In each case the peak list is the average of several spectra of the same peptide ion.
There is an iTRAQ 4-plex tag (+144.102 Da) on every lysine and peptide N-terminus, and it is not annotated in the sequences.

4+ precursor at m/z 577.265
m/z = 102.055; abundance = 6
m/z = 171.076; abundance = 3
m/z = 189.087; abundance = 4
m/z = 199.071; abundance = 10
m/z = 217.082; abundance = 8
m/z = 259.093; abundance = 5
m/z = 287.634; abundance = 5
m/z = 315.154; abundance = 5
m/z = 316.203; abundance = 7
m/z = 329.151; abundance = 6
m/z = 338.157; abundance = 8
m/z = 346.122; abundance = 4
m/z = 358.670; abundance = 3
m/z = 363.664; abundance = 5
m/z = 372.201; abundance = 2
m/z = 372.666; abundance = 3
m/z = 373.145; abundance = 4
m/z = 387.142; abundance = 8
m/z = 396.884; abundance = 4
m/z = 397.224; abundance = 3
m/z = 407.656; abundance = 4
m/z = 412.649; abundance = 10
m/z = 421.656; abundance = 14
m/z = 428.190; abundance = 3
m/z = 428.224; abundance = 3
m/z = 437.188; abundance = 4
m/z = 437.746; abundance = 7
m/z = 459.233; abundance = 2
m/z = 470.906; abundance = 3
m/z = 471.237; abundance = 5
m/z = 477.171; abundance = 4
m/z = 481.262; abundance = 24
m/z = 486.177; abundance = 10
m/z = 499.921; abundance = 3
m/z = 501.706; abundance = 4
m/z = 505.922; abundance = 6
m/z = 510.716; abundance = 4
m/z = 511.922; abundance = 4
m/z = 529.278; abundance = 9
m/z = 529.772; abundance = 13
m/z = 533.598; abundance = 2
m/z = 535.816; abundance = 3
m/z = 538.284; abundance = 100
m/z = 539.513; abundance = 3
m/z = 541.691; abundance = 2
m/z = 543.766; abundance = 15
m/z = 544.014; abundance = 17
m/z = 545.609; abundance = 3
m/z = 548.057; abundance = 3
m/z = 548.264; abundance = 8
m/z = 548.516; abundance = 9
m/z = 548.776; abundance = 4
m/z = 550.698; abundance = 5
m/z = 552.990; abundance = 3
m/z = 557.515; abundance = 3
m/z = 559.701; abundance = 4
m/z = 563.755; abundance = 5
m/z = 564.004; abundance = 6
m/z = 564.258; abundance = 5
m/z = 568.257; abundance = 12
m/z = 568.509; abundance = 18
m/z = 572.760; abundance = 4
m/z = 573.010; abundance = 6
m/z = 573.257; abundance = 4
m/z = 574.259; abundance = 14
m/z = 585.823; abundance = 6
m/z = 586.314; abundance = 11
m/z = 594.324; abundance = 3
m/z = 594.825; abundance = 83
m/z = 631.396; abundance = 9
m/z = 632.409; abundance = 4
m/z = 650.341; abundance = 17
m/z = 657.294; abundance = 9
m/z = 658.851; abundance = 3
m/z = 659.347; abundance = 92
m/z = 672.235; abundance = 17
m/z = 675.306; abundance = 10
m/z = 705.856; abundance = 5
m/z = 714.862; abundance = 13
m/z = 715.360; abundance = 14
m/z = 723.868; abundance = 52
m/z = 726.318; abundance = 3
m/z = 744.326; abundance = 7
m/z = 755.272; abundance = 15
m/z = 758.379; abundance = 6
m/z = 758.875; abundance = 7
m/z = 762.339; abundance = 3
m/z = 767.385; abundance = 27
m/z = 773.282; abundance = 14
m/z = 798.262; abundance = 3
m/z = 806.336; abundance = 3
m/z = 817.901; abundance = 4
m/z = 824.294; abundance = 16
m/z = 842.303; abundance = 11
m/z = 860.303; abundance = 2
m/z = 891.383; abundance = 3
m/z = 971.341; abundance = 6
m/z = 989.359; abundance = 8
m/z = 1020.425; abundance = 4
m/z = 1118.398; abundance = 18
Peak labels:
imm. E: 102.055
int(TS-H2O): 171.076
int(TS): 189.087
int(DT-H2O): 199.071
int(DT): 217.082
int(EE): 259.093
y4²⁺: 316.203
int(SEE): 346.122
b3-H3PO4: 372.201
y9³⁺: 396.884
y9³⁺ 13C: 397.224
y6²⁺: 437.746
b4-H3PO4: 459.233
y7²⁺: 481.262
y12³⁺: 511.922
y8-H2O²⁺: 529.278
y8-NH3²⁺: 529.772
y8²⁺: 538.284
y13³⁺: 545.609
precursor-H2O⁴⁺: 572.760
precursor-NH3⁴⁺: 573.010
precursor-NH3⁴⁺ 13C: 573.257
b5-H3PO4: 574.259
y9-H2O²⁺: 585.823
y9-NH3²⁺: 586.314
y9²⁺: 594.825
y4: 631.396
y4 13C: 632.409
y10-H2O²⁺: 650.341
y10²⁺: 659.347
b5: 672.235
b6-H3PO4: 675.306
y11-H2O²⁺: 714.862
y11-NH3²⁺: 715.360
y11²⁺: 723.868
b6-H2O: 755.272
y12-H2O²⁺: 758.379
y12-NH3²⁺: 758.875
b7-H3PO4: 762.339
y12²⁺: 767.385
b6: 773.282
y13²⁺: 817.901
b7-H2O: 842.303
b8-H3PO4: 891.383
b8-H2O: 971.341
b8: 989.359
b9-H3PO4: 1020.425
b9: 1118.398
Candidates:
1. S[Phospho]ASSDTSEELNSQDSPKR (moderate, 80%)
2. SAS[Phospho]SDTSEELNSQDSPKR (very weak, 10%)
3. SASS[Phospho]DTSEELNSQDSPKR (very weak, 5%)
Source protein: Na(+)/H(+) exchange regulatory cofactor NHE-RF1 (Nherf1, P70441)
Residues: 283-300
Taxon: Mus musculus

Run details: The sample derives from Mus musculus. Fragment ions were generated by HCD.